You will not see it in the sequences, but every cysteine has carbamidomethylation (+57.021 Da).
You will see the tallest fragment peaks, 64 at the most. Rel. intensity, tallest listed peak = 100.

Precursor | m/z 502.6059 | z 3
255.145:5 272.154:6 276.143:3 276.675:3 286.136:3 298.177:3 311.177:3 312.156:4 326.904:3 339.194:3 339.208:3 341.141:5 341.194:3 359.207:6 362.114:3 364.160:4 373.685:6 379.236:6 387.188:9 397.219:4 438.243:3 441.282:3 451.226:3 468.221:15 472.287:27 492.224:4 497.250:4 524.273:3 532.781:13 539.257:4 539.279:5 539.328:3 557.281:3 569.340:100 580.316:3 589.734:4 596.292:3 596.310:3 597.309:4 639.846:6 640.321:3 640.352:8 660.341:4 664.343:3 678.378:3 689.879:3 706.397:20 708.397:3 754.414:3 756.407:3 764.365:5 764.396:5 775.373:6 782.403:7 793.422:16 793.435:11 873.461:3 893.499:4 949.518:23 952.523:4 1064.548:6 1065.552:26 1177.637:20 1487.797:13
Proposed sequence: QVTIDGVSHPLSPR
ID confidence: 0.99
Modifications: none | Chemical formula: C65H108N20O21 | Intensity explained: 60% | Bond coverage: 9 of 13 | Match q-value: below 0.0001 | Organism: Caulobacter vibrioides
Assignments:
y5 569.34
y4 472.29
y9 949.52
y11 1177.64
y6 706.40
y10^2+ 532.78
y7 793.44
int TIDG 387.19
y12^2+ 13C 640.35
b8-H2O 782.40
y10 1064.55
y3 359.21
y12^2+ 639.85
b5-H2O 539.28
y2-NH3 255.15
b3-NH3 312.16
y7^2+ 397.22
y10-NH3^2+ 524.27
y3-H2O 341.19
b6-H2O 596.31
y8-NH3^2+ 438.24
b3-H2O 311.18
y11-H2O^2+ 580.32
int PLS 298.18

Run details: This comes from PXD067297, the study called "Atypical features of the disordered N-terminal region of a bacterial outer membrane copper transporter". The sample was prepared from Caulobacter vibrioides NA1000. Conditions of this sample: strain: NA1000; medium: PYE. Proteins were cut into peptides with trypsin. The peptides were measured on timsTOF Pro.